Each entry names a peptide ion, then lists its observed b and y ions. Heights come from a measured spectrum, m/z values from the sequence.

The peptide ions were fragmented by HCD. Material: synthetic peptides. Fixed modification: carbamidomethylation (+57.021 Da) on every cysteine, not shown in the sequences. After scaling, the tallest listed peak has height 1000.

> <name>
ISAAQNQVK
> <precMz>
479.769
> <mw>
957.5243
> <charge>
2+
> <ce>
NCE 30
#m/z, Int., annotation
845.45, 1000, y8
758.42, 768, y7
687.38, 376, y6
201.12, 268, b2
147.11, 185, y1
616.34, 153, y5
488.28, 137, y4
471.26, 59, b5
344.19, 53, y6^2+

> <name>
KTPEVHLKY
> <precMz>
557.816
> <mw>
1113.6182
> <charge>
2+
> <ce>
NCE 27
#m/z, Int., annotation
885.48, 1000, y7
182.08, 375, y1
986.53, 261, y8
443.25, 238, y7^2+
230.15, 220, b2
467.28, 136, b8^2+
310.18, 132, y2
560.32, 89, y4
493.77, 68, y8^2+
692.37, 64, b6
403.23, 32, b7^2+
788.43, 32, y6
423.26, 32, y3

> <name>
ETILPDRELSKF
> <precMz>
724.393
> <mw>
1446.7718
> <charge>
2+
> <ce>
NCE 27
#m/z, Int., annotation
991.52, 1000, y8
344.18, 449, b3
1104.60, 213, y9
231.10, 174, b2
1154.61, 148, b10
552.81, 138, y9^2+
294.18, 126, y2
1067.57, 126, b9
609.35, 113, y10^2+
496.26, 109, y8^2+
457.27, 106, b4
381.21, 80, y3
659.87, 80, y11^2+
641.85, 70, b11^2+
779.44, 66, y6
1217.69, 59, y10
954.49, 35, b8
166.09, 29, y1
894.47, 23, y7
494.30, 22, y4
1282.70, 18, b11
825.45, 10, b7
669.35, 9, b6
623.34, 6, y5

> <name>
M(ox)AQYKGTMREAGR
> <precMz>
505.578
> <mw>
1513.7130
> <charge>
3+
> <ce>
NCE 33
#m/z, Int., annotation
584.80, 1000, y10^2+
648.83, 948, y11^2+
503.27, 446, y9^2+
439.22, 433, y8^2+
684.35, 421, y12^2+
219.08, 127, b2
347.14, 125, b3
432.22, 81, y4
303.18, 66, y3
175.12, 46, y1
410.71, 33, y7^2+
360.18, 16, y6^2+
232.14, 11, y2

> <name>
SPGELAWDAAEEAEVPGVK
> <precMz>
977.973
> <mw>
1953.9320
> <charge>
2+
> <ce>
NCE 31
#m/z, Int., annotation
400.26, 1000, y4
371.16, 236, b4
1214.59, 147, y12
484.24, 142, b5
1400.67, 137, y13
499.32, 137, y5
555.28, 120, b6
1471.71, 106, y14
242.11, 103, b3
1099.56, 96, y11
1028.53, 85, y10
185.09, 78, b2
147.11, 61, y1
957.49, 60, y9
828.45, 59, y8
699.40, 58, y7
741.36, 47, b7
303.20, 43, y3
628.37, 40, y6
856.38, 39, b8
246.18, 33, y2
1584.79, 30, y15
927.42, 28, b9
998.46, 25, b10
1127.50, 18, b11
1256.54, 18, b12
1456.62, 13, b14
934.46, 13, y18^2+
1555.69, 10, b15
1770.85, 9, y17
1327.58, 6, b13

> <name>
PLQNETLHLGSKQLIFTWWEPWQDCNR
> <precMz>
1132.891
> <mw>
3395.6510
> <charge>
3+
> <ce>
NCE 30
#m/z, Int., annotation
975.41, 1000, y7
1290.53, 415, y9
1104.45, 275, y8
339.20, 198, b3
449.19, 175, y3
1476.61, 173, y10
933.48, 136, b8
211.14, 129, b2
780.43, 125, b14^2+
1046.56, 116, b9
1724.73, 111, y12
1577.66, 93, y11
1103.58, 84, b10
723.89, 80, b13^2+
692.28, 79, y5
582.29, 76, b5
564.22, 76, y4
175.12, 68, y1
878.36, 63, y6
836.97, 50, b15^2+
910.51, 43, b16^2+
796.42, 43, b7
1190.62, 42, b11
453.25, 39, b4